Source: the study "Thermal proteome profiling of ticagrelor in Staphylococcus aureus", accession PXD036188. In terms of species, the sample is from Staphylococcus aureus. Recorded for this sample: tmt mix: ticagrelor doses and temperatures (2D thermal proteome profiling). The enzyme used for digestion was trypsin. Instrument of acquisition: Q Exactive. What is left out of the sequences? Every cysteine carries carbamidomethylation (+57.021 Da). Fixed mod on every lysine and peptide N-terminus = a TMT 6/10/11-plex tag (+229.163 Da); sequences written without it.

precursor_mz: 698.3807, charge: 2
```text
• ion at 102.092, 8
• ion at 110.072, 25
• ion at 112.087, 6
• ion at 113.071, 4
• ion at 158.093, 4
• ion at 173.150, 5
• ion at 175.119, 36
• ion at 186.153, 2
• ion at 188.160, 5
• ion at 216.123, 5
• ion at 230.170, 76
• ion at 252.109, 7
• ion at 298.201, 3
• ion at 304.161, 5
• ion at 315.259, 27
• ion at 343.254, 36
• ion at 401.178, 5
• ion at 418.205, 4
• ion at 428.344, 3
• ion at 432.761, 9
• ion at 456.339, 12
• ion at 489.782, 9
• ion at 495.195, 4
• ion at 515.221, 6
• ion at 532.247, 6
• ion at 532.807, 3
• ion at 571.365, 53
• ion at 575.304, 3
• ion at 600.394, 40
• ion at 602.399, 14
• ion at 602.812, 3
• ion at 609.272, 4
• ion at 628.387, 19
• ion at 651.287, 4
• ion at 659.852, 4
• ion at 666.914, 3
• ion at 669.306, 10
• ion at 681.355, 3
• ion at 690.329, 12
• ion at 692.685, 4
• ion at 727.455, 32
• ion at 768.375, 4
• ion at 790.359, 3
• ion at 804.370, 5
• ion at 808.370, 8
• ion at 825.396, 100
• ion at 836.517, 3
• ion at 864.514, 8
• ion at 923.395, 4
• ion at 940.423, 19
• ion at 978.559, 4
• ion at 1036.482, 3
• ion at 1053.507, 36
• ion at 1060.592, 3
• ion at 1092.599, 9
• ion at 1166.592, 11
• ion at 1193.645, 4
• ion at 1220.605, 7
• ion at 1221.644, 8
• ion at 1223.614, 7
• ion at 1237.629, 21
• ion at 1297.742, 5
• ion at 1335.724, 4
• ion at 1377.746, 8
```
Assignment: IIDGVHNNER (0.99)
Elemental formula: C56[13C]4H99N18[15N]O19; Bond coverage: 9 of 9; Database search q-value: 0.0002; Protein match: Probable endonuclease 4 (nfo, P63537); Protein positions: 163-172; Protein's organism: Staphylococcus aureus; Precursor neutral mass: 1394.747 Da; Order taken from the database: none
Annotation:
```text
• ion at 102.092, 8 ?
• ion at 110.072, 25 Imm-H
• ion at 112.087, 6 Imm-R-NH3
• ion at 113.071, 4 ?
• ion at 158.093, 4 y1-NH3
• ion at 173.150, 5 ?
• ion at 175.119, 36 y1
• ion at 186.153, 2 ?
• ion at 188.160, 5 ?
• ion at 216.123, 5 ?
• ion at 230.170, 76 cleaved tag
• ion at 252.109, 7 internal HN
• ion at 298.201, 3 ?
• ion at 304.161, 5 y2
• ion at 315.259, 27 a1
• ion at 343.254, 36 b1
• ion at 401.178, 5 y3-NH3
• ion at 418.205, 4 y3
• ion at 428.344, 3 a2
• ion at 432.761, 9 b6++
• ion at 456.339, 12 b2
• ion at 489.782, 9 b7++
• ion at 495.195, 4 internal HNNE
• ion at 515.221, 6 y4-NH3
• ion at 532.247, 6 y4
• ion at 532.807, 3 ?
• ion at 571.365, 53 b3
• ion at 575.304, 3 ?
• ion at 600.394, 40 a4
• ion at 602.399, 14 ?
• ion at 602.812, 3 b9-NH3++
• ion at 609.272, 4 ?
• ion at 628.387, 19 b4
• ion at 651.287, 4 ?
• ion at 659.852, 4 ?
• ion at 666.914, 3 ?
• ion at 669.306, 10 y5
• ion at 681.355, 3 ?
• ion at 690.329, 12 ?
• ion at 692.685, 4 ?
• ion at 727.455, 32 b5
• ion at 768.375, 4 y6
• ion at 790.359, 3 ?
• ion at 804.370, 5 ?
• ion at 808.370, 8 y7-NH3
• ion at 825.396, 100 y7
• ion at 836.517, 3 a6
• ion at 864.514, 8 b6
• ion at 923.395, 4 y8-NH3
• ion at 940.423, 19 y8
• ion at 978.559, 4 b7
• ion at 1036.482, 3 y9-NH3
• ion at 1053.507, 36 y9
• ion at 1060.592, 3 ?
• ion at 1092.599, 9 b8
• ion at 1166.592, 11 ?
• ion at 1193.645, 4 a9
• ion at 1220.605, 7 ?
• ion at 1221.644, 8 b9
• ion at 1223.614, 7 ?
• ion at 1237.629, 21 ?
• ion at 1297.742, 5 ?
• ion at 1335.724, 4 ?
• ion at 1377.746, 8 ?
```